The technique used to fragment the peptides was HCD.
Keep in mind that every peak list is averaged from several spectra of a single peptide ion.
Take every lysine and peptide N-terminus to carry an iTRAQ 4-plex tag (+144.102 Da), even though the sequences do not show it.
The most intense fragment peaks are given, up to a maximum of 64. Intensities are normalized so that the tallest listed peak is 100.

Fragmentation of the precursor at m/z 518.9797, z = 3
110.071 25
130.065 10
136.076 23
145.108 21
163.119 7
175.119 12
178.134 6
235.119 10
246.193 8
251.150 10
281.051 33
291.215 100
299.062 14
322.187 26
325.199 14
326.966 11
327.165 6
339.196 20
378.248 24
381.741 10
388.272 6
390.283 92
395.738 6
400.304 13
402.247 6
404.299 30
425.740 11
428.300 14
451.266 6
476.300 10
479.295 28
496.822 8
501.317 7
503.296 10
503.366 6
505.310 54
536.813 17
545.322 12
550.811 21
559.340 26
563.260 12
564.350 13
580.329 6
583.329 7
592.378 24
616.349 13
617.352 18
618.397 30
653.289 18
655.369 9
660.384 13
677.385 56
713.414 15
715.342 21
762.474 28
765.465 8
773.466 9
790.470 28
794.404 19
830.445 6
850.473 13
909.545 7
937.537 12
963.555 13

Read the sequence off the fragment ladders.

Neutral precursor mass: 1553.917 Da, from m/z 518.9797 at charge 3+.

Start at 19.018 (water plus a proton) and follow the y series from the C-terminus:
y1 291.215: +272.197 = K(+144.10)
y2 390.283: +99.068 = V
y3 505.310: +115.027 = D
y4 618.397: +113.087 = L/I
y5 765.465: +147.068 = F
The whole peptide (MH+) lies 789.46 above the last y ion, matching a stretch that the mass alone does not identify

b fragments, read from the N-terminus, starting with one proton (1.007):
b? 677.385: +676.378 = a stretch that the mass alone does not identify
b? 790.470: +113.085 = L/I
b? 937.537: +147.067 = F

What the steps support is (676.378 Da)LFLDVK; they leave the rest open. Leu and Ile weigh the same, so both are written L.

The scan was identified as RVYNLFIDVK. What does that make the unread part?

Gap 676.378 -> [iTRAQ4plex]-RVYN (676.378)
Calculated mass 1553.917 Da; observed 1553.917 Da.

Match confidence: near certain, 99%
Assigned peaks:
- 291.215: y1
- 390.283: y2
- 677.385: b4
- 505.310: y3
- 618.397: y4
- 762.474: a5
- 790.470: b5
- 136.076: immonium Y
- 145.108: tag ion
- 339.196: b4 2+
- 937.537: b6
- 765.465: y5
- 583.329: b8 2+
- 909.545: a6
- 395.738: b5 2+